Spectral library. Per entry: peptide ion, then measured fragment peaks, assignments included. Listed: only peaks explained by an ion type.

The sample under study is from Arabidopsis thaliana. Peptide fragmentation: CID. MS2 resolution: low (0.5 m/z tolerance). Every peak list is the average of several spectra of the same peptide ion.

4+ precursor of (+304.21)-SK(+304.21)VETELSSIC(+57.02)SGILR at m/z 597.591
458.4	0.29 "y4"
545.3	0.60 "y5"
641.9	0.79 "b6(2+)"
705.4	1.00 "y6"
706.5	0.41 "y6 M+1"
742.1	0.28 "b8(2+)"
785.6	0.46 "b9(2+)"
842.3	0.24 "b10(2+)"
Reliability: 0.99